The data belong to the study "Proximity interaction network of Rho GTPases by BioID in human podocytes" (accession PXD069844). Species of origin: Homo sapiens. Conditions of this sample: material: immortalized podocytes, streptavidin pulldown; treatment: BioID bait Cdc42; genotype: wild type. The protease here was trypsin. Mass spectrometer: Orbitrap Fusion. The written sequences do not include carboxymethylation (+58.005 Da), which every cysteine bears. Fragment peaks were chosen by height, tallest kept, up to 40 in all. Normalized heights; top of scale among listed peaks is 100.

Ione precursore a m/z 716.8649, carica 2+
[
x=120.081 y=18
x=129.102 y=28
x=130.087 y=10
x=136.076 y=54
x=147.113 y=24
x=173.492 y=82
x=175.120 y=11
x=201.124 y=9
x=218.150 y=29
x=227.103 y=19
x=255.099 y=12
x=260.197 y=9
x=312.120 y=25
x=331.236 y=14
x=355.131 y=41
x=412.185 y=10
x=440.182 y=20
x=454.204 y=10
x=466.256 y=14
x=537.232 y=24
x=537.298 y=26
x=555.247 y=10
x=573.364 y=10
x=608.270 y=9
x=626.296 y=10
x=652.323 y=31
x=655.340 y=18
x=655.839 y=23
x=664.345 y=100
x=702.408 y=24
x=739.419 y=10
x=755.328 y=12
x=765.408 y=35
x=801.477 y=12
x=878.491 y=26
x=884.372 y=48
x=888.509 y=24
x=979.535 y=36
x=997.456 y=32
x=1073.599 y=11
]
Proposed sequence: [Formyl]-YYVTIIDAPGHR [85%]
Modifications: formylation on the N-terminus | Chemical formula: C66H97N17O19 | Explained intensity: 33% | Bonds covered: 8 of 11 | Order not fixed by the main ion series: Y1-Y2, P9-H11
Fragment matches: immonium Y (136.076), y1 (175.120), b2 (355.131), b3 (454.204), y4 (466.256), b4-H2O (537.232), y5 (537.298), b4 (555.247), y6 (652.323), y7 (765.408), y8 (878.491), y9 (979.535)